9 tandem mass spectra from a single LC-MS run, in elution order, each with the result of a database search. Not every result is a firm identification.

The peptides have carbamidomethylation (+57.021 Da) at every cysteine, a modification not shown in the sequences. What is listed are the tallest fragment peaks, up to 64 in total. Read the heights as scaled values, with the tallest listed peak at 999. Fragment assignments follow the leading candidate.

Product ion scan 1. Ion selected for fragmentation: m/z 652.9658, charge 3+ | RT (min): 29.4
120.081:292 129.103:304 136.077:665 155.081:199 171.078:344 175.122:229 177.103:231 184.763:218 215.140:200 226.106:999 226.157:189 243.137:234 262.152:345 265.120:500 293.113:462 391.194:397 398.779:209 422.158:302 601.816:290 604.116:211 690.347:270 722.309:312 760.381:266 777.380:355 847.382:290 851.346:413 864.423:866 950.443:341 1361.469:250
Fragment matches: Y immonium (136.077); y1+ (175.122); internal EL-CO (215.140); internal EL (243.137); y2+ (262.152); a2+ (265.120); b2+ (293.113); y3+ (391.194); b3+ (422.158); y5+ (690.347); b6+ (722.309); y6+ (777.380); y7-NH3+ (847.382); b7+ (851.346); y7+ (864.423)
Top candidate: YEETQAELESSQK[Carbamyl]ESR
Reliability: 90%
Formula: C79H125N23O35; Matched intensity: 57%; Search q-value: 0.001; Source protein: LOW QUALITY PROTEIN: myosin-7B (MYH7B, A0ABM5G4M9); Protein's organism: Pogona vitticeps

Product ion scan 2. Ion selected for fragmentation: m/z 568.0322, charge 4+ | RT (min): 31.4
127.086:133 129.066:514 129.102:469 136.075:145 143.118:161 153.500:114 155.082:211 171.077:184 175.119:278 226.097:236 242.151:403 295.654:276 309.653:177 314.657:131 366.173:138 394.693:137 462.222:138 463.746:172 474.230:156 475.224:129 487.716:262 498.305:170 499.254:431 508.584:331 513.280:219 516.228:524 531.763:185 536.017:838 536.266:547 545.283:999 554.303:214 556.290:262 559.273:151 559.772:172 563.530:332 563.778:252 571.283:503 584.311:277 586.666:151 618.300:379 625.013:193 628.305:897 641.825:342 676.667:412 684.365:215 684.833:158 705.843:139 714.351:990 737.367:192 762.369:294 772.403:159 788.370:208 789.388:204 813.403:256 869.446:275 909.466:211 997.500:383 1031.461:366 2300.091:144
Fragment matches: internal GP-CO (127.086); b2+ (129.066); internal GP (155.082); internal P[Oxidation]G (171.077); y1+ (175.119); internal P[Oxidation]K (242.151); y6++ (314.657); y9++ (463.746); y4+ (474.230); y10++ (499.254); y16+++ (508.584); y22++++ (536.017); y22++++ iso1 (536.266); precursor-H2O++++ (563.530); precursor-NH3++++ (563.778); y5+ (571.283); y12++ (584.311); internal P[Oxidation]GSRGF (618.300); y6+ (628.305); y13++ (641.825); y21+++ (676.667); y15++ (705.843); y22+++ (714.351); y16++ (762.369); y8+ (869.446); y10+ (997.500)
Top candidate: GAP[Oxidation]GSRGFP[Oxidation]GADGIAGP[Oxidation]KGPP[Oxidation]GER
Reliability: 65%
Other possibilities: anything else - 35%

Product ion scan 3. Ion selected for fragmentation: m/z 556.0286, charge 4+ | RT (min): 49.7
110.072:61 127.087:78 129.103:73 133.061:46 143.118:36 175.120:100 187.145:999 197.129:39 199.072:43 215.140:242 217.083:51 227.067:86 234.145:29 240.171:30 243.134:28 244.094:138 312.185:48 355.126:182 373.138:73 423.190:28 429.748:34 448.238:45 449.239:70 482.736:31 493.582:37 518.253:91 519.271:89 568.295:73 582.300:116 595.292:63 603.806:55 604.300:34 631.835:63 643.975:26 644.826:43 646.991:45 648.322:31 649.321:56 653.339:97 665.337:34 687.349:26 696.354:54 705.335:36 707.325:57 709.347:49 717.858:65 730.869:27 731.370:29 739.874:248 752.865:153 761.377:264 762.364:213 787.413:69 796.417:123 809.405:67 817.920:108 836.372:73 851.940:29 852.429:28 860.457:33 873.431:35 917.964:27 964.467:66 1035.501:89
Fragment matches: no ion series assigned
Top candidate: none found

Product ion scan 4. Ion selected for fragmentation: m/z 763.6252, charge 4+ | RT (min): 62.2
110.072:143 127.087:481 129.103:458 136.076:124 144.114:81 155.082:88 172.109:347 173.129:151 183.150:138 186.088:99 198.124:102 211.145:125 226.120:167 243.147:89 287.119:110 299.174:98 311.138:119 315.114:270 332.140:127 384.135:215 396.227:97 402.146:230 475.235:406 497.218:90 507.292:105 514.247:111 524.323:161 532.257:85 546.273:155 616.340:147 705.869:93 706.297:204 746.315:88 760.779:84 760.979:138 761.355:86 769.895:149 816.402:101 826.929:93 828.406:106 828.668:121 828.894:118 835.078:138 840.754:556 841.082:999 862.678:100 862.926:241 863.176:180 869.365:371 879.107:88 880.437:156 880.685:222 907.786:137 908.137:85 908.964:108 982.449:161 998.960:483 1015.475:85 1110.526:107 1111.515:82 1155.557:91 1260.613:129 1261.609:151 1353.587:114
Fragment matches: H immonium (110.072); y1-H2O+ (129.103); Y immonium (136.076); a1+ (144.114); internal LAN (299.174); b2-NH3+ (315.114); b2+ (332.140); internal PLAN (396.227); b3-NH3+ (402.146); y4+ (475.235); b4-H2O+ (514.247); internal PLANK (524.323); b4+ (532.257); y5+ (546.273); y6+ (706.297); y21+++ (840.754); y21+++ iso1 (841.082); y7+ (869.365); y8+ (982.449); y16++ (998.960); y9+ (1110.526); y18-NH3++ (1111.515); y19++ (1155.557); y21++ (1260.613); y11+ (1353.587)
Top candidate: K[Carbamyl]CSIPLANKPFVYHNEQIYCAPCAK
Reliability: 65%
Other possibilities: [Carbamyl]-KCSIPLANKPFVYHNEQIYCAPCAK - 25%
Same sequence; the site is what is uncertain.
Source protein: Four and a half LIM domains protein 1 (FHL1, A0A6J0V5X6); Protein's organism: Pogona vitticeps

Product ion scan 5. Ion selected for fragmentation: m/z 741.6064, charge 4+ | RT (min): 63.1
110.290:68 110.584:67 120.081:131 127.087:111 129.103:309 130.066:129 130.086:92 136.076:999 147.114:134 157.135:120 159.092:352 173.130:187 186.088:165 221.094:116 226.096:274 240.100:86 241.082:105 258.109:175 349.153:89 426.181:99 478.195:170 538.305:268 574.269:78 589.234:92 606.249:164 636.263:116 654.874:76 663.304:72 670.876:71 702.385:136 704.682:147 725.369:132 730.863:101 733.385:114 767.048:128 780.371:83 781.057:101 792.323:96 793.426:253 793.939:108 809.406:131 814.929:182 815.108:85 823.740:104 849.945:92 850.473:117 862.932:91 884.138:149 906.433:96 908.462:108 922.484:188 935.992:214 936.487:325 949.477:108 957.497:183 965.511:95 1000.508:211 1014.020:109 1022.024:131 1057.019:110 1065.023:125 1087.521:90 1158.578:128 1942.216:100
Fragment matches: F immonium (120.081); y1-H2O+ (129.103); y1-NH3+ (130.086); Y immonium (136.076); y1+ (147.114); W immonium (159.092); b2+ (221.094); b3+ (349.153); b4+ (478.195); y4+ (538.305); b5-NH3+ (589.234); b5+ (606.249); y11++ (733.385); b6+ (792.323); y12++ (814.929); y15++ (957.497); y7+ (965.511); y16++ (1022.024)
Top candidate: YGQEQWEEGDLYDKEKQQK[Carbamyl]PFFK
Reliability: 75%
Other possibilities: YGQEQWEEGDLYDK[Carbamyl]EKQQKPFFK - 5%; YGQEQWEEGDLYDKEK[Carbamyl]QQKPFFK - 5%; anything else - 15%
Same sequence; the site is what is uncertain.
Source protein: Titin (TTN, A0ABM5EUM0); Protein's organism: Pogona vitticeps

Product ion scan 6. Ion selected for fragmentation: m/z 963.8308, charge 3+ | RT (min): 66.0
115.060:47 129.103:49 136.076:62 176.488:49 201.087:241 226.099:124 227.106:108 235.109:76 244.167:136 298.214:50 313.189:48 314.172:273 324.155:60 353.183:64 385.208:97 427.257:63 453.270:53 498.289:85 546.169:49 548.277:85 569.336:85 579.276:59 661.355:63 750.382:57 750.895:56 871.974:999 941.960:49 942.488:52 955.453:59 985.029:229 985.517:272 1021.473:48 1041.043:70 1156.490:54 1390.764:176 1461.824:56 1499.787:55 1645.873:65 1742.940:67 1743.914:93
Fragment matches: y1-H2O+ (129.103); Y immonium (136.076); b2+ (201.087); internal EP (227.106); internal AY (235.109); y2+ (244.167); internal ALI (298.214); b3+ (314.172); internal PEP (324.155); internal PPSA (353.183); b4+ (427.257); b5+ (498.289); y5+ (569.336); internal PEPPSA (579.276); b6+ (661.355); y17++ (871.974); y19++ (985.029); y20-NH3++ (1041.043); y13+ (1390.764); y16+ (1645.873); y17+ (1742.940)
Top candidate: EALIAYEEPEPPSAPEEPKVAAPVEPK at M+2
Reliability: 90%
Formula: C131H203N29O44; Matched intensity: 69%; Source protein: Titin (TTN, A0ABM5EUM0); Protein's organism: Pogona vitticeps

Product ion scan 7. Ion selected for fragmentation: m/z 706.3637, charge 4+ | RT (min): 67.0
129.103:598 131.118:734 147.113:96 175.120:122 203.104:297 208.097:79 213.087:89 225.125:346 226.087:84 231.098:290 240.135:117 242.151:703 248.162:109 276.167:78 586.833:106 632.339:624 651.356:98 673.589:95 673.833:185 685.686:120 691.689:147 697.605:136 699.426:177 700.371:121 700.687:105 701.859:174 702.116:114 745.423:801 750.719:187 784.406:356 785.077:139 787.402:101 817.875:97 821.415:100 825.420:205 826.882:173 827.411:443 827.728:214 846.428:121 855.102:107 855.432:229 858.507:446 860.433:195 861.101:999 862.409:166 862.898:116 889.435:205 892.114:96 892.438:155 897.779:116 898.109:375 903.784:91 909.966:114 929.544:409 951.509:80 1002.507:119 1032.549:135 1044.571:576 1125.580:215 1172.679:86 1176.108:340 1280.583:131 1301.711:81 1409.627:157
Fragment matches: y1+ (175.120); internal TE-CO (203.104); internal TE-H2O (213.087); b2-NH3+ (225.125); internal TE (231.098); b2+ (242.151); y2+ (276.167); y10++ (586.833); y5+ (632.339); y11++ (651.356); precursor-H2O++++ (701.859); precursor-H2O++++ iso1 (702.116); y6+ (745.423); y19+++ (750.719); y20+++ (784.406); y21+++ (827.411); y7+ (858.507); y22+++ (861.101); y23+++ (903.784); y8+ (929.544); y17++ (1032.549); y9+ (1044.571); y19++ (1125.580); y10+ (1172.679); y20++ (1176.108); y11+ (1301.711)
Top candidate: LQTETGEYSRQVEEKDALIS[Formyl]QLTR
Reliability: 80%
Other possibilities: anything else - 20%

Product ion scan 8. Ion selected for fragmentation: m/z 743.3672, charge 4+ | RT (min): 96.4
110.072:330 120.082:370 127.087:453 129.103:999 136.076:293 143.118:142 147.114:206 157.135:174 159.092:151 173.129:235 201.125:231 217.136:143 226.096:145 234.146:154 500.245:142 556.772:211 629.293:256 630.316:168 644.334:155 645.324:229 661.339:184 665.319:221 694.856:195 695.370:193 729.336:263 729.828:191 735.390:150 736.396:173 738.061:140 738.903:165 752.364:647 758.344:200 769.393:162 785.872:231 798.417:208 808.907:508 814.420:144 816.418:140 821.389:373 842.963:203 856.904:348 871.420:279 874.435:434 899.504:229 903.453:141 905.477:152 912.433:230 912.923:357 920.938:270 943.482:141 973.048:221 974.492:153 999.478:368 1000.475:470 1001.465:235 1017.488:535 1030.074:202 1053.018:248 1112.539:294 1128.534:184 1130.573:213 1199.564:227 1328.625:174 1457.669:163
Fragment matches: H immonium (110.072); y1-H2O+ (129.103); y1+ (147.114); y2+ (234.146); y9++ (500.245); y5+ (629.293); b6+ (644.334); y13++ (729.336); y6+ (758.344); y14++ (785.872); b7-NH3+ (798.417); y15++ (821.389); y16++ (856.904); y7+ (871.420); y17-NH3++ (912.433); y17++ (920.938); y9+ (999.478); b9-NH3+ (1000.475); b9+ (1017.488); y10+ (1128.534); b10+ (1130.573); y11+ (1199.564); y12+ (1328.625); y13+ (1457.669)
Top candidate: KGLESEK[Carbamyl]SDIQAALEEAEGALEHEESK
Reliability: 75%
Other possibilities: K[Carbamyl]GLESEKSDIQAALEEAEGALEHEESK - 15%
Same sequence; the site is what is uncertain.
Source protein: LOW QUALITY PROTEIN: myosin-7B (MYH7B, A0ABM5G4M9); Protein's organism: Pogona vitticeps

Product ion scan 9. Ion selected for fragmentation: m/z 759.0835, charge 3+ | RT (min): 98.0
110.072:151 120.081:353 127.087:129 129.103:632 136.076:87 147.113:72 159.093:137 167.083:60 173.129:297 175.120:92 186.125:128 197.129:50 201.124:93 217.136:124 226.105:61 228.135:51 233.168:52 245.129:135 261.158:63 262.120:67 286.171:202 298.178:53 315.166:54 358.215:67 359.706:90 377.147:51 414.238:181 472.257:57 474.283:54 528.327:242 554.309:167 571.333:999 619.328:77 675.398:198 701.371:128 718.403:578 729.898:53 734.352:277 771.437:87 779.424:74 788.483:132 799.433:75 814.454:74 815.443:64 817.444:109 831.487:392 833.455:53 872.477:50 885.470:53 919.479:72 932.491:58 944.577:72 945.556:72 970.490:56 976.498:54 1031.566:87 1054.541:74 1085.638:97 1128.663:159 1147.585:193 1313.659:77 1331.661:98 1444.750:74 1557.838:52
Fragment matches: F immonium (120.081); internal SI-CO (173.129); y1+ (175.120); b2+ (186.125); internal VP (197.129); internal SI (201.124); internal PF-CO (217.136); internal LN (228.135); internal PF (245.129); internal NF (262.120); y4++ (286.171); internal PSI (298.178); b3+ (315.166); internal PFL (358.215); y5++ (359.706); internal NFD (377.147); b4+ (414.238); internal PFLN (472.257); y3+ (474.283); y4-NH3+ (554.309); y4+ (571.333); internal PFLNF (619.328); y5-NH3+ (701.371); y5+ (718.403); internal PFLNFD (734.352); b7+ (771.437); b14++ (779.424); y6-NH3+ (814.454); y6+ (831.487); y7+ (944.577); y9+ (1128.663); b10+ (1147.585); b12-H2O+ (1313.659); b12+ (1331.661); b13+ (1444.750); b14+ (1557.838)
Top candidate: GKEVPFLNFDPSILFPQK[Carbamyl]R
Reliability: 90%
Formula: C107H163N27O28; Matched intensity: 66%; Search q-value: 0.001; Source protein: Carbonic anhydrase (LOC110086874, A0A6J0UZP5); Protein's organism: Pogona vitticeps

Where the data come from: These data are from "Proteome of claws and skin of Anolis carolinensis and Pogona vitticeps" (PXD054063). The study's record names Anolis carolinensis and Pogona vitticeps. Digested with trypsin. The measurements used Orbitrap Exploris 480 as the mass spectrometer and HCD for fragmentation.